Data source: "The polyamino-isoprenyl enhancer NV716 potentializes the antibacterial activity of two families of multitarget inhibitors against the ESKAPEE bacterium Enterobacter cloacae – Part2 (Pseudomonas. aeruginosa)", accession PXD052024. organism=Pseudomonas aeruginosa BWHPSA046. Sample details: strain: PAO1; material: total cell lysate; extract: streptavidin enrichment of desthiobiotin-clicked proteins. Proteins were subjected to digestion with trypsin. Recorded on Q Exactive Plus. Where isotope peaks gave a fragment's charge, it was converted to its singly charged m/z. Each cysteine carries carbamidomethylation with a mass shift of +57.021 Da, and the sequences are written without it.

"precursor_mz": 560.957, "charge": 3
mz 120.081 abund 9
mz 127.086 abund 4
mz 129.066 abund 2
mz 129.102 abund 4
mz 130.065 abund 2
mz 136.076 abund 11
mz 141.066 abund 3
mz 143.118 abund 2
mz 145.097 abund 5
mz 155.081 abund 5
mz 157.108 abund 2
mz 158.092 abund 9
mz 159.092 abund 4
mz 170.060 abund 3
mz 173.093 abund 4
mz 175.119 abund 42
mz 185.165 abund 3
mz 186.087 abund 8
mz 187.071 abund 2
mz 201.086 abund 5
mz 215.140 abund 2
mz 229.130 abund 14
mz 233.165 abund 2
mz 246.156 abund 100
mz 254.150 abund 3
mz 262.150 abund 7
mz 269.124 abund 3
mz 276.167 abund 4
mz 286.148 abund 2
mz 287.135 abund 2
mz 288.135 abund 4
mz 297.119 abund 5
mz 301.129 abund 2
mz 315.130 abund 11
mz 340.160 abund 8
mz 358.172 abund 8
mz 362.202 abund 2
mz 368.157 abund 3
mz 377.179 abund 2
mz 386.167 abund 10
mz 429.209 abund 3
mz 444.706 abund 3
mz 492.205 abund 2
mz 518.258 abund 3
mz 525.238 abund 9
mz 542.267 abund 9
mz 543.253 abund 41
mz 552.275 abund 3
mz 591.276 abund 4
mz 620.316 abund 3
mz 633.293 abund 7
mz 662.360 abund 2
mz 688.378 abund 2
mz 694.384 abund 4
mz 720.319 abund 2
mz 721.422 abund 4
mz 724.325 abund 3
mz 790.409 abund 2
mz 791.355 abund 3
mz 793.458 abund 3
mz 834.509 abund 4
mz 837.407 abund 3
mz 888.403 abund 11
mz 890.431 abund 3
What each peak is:
* 175.119 = y1
* 262.150 = y2
* 377.179 = y3
* 492.205 = y4
* 591.276 = y5
* 720.319 = y6
* 791.355 = y7
* 888.403 = y8
* 444.706 = y8++
* 790.409 = y15++
* 173.093 = b2
* 694.384 = b7
* 793.458 = b8
* 157.108 = y1-H2O
* 158.092 = y1-NH3
* 287.135 = y5-H2O++
* 155.081 = b2-H2O
* 145.097 = a2
Hits:
  TAISLHAVPAEVDDSR 0.99
Formula: C71H117N21O26; Calculated monoisotopic mass: 1679.8479 Da; Intensity explained: 24%; Bonds covered: 11 of 15; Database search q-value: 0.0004; Protein's organism: Pseudomonas aeruginosa; Precursor neutral mass: 1679.849 Da